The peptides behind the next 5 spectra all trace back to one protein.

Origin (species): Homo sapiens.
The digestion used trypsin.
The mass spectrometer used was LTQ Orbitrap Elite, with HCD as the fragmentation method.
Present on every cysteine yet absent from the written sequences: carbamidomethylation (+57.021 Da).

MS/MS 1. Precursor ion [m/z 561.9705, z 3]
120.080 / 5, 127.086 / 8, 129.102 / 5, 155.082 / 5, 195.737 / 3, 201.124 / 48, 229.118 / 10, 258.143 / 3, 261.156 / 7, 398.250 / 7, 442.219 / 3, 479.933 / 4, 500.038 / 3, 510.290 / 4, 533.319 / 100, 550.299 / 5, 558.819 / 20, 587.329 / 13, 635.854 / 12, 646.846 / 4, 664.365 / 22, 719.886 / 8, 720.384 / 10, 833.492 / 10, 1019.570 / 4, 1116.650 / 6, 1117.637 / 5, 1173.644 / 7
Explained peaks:
  261.156 y3 +GGK
  833.492 y8
  1019.570 y9 +W
  510.290 y9^2
  1116.650 y10 +P
  558.819 y10^2
  1173.644 y11 +G
  587.329 y11^2
  635.854 y12^2 +P
  664.365 y13^2 +G
  229.118 b2 +DL
  129.102 y1-18
  550.299 y10-17^2
  719.886 y14-17^2
  201.124 a2
  127.086 int(GP-28)
  155.082 int(GP)
  120.080 imm. F
  720.384 y14-17^2 isotope
Putative peptide: DLQGPGPWGFRLVGGK
Confidence in the match: very high, 99%

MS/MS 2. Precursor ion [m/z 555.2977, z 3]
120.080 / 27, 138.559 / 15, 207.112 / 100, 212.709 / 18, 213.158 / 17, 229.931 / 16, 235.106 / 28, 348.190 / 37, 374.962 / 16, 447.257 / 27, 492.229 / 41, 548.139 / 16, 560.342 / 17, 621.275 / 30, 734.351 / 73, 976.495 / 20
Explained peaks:
  492.229 y4
  621.275 y5 +E
  734.351 y6 +L
  976.495 y8 +EI
  235.106 b2 +SF
  348.190 b3 +L
  447.257 b4 +V
  560.342 b5 +L
  207.112 a2
  213.158 int(LV)
  120.080 imm. F
Putative peptide: SFLVLQEILESEEK
Confidence in the match: very high, 99%

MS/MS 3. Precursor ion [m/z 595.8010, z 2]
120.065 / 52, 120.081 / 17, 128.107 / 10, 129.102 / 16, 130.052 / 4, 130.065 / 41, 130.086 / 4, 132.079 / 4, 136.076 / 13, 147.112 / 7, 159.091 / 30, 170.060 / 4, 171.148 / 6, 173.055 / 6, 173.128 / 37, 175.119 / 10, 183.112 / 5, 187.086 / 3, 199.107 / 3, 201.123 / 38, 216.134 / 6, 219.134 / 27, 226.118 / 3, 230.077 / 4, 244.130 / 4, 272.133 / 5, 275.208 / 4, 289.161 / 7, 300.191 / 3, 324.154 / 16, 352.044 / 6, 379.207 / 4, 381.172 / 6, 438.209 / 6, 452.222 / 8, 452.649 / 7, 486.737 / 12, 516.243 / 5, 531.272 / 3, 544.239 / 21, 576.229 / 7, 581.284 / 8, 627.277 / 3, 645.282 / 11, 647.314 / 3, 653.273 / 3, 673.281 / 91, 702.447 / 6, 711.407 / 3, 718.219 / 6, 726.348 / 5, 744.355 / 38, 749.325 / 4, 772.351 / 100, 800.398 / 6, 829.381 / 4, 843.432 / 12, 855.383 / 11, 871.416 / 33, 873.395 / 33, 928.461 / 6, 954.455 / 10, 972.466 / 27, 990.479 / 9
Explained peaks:
  120.065 y1 +T
  219.134 y2 +V
  990.479 y9
  201.123 b2 +VT
  744.355 b7
  873.395 b8 +E
  972.466 b9 +V
  300.191 y3-18
  183.112 b2-18
  726.348 b7-18
  855.383 b8-18
  954.455 b9-18
  173.128 a2
  324.154 int(PPE)
  544.239 int(PPEGY)
  576.229 int(PEGYE)
  673.281 int(PPEGYE)
  136.076 imm. Y
Putative peptide: VTPPEGYEVVT
Confidence in the match: very high, 99%

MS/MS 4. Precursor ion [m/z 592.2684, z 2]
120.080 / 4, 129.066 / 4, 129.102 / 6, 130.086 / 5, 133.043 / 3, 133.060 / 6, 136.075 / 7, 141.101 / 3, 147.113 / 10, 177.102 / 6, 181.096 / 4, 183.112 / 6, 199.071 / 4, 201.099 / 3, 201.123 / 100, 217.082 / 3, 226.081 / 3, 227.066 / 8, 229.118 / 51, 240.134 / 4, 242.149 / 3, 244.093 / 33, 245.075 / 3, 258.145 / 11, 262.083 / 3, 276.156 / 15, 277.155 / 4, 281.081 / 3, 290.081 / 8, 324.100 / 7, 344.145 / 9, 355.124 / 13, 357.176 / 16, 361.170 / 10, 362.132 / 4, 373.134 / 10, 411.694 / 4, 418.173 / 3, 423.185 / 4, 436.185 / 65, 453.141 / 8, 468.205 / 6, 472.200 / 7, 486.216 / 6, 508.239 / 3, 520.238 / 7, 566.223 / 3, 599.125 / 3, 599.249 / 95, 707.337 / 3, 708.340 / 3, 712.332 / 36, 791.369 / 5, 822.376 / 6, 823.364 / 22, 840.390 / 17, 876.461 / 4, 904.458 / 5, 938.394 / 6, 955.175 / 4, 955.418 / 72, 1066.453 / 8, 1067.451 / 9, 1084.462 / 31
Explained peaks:
  147.113 y1 +K
  276.156 y2 +E
  436.185 y3 +C
  599.249 y4 +Y
  712.332 y5 +I
  840.390 y6 +Q
  955.418 y7 +D
  1084.462 y8 +E
  229.118 b2 +VE
  344.145 b3 +D
  472.200 b4 +Q
  129.102 y1-18
  130.086 y1-17
  258.145 y2-18
  418.173 y3-18
  822.376 y6-18
  823.364 y6-17
  411.694 y6-18^2
  938.394 y7-17
  1066.453 y8-18
  201.123 a2
  217.082 int(ED-28)
  227.066 int(ED-18)
  242.149 int(QI)
  244.093 int(DQ)
  245.075 int(ED)
  262.083 int(CE-28)
  277.155 int(IY)
  290.081 int(CE)
  324.100 int(YC)
  355.124 int(EDQ-18)
  357.176 int(DQI)
  373.134 int(EDQ)
  453.141 int(YCE)
  486.216 int(EDQI)
  520.238 int(DQIY)
  133.043 imm. C(cam)
  136.075 imm. Y
  1067.451 y8-18 isotope
Putative peptide: VEDQIYCEK
Confidence in the match: very high, 99%

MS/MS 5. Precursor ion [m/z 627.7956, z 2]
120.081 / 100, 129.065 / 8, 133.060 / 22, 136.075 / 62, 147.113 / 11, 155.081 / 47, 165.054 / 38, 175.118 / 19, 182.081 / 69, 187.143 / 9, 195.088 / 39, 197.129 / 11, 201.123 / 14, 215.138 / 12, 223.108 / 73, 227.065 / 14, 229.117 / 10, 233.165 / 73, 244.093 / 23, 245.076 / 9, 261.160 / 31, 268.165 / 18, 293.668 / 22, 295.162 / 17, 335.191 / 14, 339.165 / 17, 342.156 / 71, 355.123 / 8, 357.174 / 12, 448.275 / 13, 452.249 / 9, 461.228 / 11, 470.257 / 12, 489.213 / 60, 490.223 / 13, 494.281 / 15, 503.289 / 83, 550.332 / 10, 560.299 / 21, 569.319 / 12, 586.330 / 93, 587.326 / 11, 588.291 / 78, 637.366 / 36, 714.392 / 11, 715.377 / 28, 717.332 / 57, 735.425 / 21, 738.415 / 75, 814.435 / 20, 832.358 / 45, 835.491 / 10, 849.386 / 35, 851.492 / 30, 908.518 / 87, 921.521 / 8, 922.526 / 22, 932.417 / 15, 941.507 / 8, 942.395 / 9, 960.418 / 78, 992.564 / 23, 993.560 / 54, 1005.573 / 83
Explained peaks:
  182.081 y1 +Y
  295.162 y2 +I
  195.088 b2 +GH
  342.156 b3 +F
  588.291 b5 +FV
  717.332 b6 +E
  832.358 b7 +D
  960.418 b8 +Q
  560.299 a5
  932.417 a8
  357.174 int(DQI)
  120.081 imm. F
  136.075 imm. Y
Putative peptide: GHFFVEDQIY
Confidence in the match: very high, 99%

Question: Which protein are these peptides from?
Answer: PDZ and LIM domain protein 1 (PDLIM1, O00151).

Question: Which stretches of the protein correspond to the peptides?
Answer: DLQGPGPWGFRLVGGK (7-22), SFLVLQEILESEEK (215-228), GHFFVEDQIY (297-306), VEDQIYCEK (301-309), VTPPEGYEVVT (315-325).

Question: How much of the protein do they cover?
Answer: 54 of 329 residues, which is 16%.